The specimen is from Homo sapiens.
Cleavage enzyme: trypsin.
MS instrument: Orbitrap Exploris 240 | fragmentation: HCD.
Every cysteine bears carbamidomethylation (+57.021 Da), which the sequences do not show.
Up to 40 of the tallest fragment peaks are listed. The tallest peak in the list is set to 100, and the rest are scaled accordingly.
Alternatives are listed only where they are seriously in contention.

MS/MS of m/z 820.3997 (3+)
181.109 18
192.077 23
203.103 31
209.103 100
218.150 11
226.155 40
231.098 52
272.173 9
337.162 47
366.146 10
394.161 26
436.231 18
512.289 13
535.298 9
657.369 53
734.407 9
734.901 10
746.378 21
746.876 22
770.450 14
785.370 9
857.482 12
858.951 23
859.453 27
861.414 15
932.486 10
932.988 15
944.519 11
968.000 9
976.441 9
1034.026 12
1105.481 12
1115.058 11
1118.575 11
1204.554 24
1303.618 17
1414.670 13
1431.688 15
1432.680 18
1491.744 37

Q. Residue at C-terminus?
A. Arginine (R).

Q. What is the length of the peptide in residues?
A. Length: 22 residues.

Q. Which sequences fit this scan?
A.
#1 TEYMAFPKPFESSSSIGAEKPR (almost certain)

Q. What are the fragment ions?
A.
272.173  y2
657.369  y6
770.450  y7
857.482  y8
944.519  y9
1118.575  y11
1491.744  y14
746.378  y14++
858.951  y16++
932.486  y17++
968.000  y18++
1115.058  y20++
231.098  b2
394.161  b3
512.289  y4-NH3
203.103  a2
226.155  internal PK
366.146  internal YMA
746.876  y14++ M+1
859.453  y16++ M+1
932.988  y17++ M+1

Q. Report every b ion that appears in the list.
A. b2 and b3.

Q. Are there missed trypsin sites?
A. Missed sites: 0.